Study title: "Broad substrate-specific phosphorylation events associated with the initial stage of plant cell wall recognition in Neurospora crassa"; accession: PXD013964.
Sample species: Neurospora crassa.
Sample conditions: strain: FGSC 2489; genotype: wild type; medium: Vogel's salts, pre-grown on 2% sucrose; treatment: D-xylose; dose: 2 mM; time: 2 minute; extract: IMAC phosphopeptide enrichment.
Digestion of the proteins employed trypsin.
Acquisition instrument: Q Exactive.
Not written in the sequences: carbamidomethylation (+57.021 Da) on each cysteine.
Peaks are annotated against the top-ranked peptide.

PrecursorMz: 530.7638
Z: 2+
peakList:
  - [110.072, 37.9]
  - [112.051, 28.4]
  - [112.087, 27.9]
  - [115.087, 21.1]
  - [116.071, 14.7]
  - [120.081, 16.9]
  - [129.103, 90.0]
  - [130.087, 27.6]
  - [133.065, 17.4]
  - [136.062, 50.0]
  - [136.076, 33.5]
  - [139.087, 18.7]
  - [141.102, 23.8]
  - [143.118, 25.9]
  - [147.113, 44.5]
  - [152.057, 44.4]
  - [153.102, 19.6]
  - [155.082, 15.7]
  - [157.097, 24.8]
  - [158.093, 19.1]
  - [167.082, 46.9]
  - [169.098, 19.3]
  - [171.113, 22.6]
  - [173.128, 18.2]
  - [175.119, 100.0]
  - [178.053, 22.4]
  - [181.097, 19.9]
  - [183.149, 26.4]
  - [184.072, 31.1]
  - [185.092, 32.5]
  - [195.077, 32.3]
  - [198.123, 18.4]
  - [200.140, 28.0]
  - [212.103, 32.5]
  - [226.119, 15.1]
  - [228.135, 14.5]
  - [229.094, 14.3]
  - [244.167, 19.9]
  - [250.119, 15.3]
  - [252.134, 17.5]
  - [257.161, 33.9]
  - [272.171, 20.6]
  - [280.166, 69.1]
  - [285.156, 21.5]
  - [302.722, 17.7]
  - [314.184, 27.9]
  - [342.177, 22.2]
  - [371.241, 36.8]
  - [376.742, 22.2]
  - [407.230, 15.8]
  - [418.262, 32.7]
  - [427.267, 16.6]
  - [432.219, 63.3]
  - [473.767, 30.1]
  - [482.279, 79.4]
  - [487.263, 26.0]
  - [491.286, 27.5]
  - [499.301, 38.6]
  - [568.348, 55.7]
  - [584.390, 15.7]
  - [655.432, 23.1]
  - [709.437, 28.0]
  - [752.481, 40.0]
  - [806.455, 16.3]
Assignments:
- y1, 175.119
- y3, 371.241
- y4, 499.301
- y6, 709.437
- b2, 185.092
- y1-NH3, 158.093
- y2-NH3, 257.161
- y4-NH3, 482.279
- b2-H2O, 167.082
- a2, 157.097
- immonium R-NH3, 112.087
Sequences that fit:
#1 SPS[Phospho]PLQPVR: moderate
#2 S[Phospho]PSPLQPVR: very low
Species: Neurospora crassa